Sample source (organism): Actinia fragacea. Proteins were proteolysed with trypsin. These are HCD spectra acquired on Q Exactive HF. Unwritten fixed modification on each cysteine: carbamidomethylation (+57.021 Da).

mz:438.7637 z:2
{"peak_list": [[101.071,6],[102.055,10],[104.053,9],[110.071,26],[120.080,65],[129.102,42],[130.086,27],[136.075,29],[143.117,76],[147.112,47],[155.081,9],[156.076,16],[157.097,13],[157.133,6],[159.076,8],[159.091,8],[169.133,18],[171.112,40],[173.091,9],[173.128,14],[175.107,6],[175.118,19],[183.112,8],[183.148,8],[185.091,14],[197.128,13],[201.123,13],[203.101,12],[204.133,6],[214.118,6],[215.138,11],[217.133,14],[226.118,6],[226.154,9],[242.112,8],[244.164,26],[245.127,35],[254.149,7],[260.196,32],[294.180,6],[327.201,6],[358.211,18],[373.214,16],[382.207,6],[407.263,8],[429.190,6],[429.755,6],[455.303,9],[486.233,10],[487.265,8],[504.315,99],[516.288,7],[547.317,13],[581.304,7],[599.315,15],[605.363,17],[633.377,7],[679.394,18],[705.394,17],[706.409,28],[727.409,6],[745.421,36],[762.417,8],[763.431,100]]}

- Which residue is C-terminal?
  Lysine, written K.

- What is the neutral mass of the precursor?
  Result 875.513 Da; calc: (m/z − 1.00728) × 2.

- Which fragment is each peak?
  y7 = 763.431, y4 = 504.315, a2 = 143.117, immonium F = 120.080, y1 = 147.112, y1-H2O = 129.102, b2 = 171.112, y7-H2O = 745.421, internal-PF = 245.127, y2 = 260.196, y6 = 706.409, y1-NH3 = 130.086, a3 = 244.164, internal-PFI = 358.211, y5 = 605.363, b6-H2O = 599.315, internal-TT-H2O = 185.091, internal-PF-CO = 217.133, internal-TT = 203.101, y3 = 407.263, internal-GT = 159.076, b3-H2O = 254.149, internal-TT-CO = 175.107, parent-H2O^2 = 429.755, y5-H2O^2 = 294.180

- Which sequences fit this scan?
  {"LGTTPFIK": "99%"}

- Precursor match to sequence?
  With a calculated m/z of 438.7631, the error comes to +1.4 ppm.

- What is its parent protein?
  Cytochrome b-c1 complex subunit 2, mitochondrial-like (LOC116297235, A0A6P8I9F6, Actinia tenebrosa), residues 308 to 315.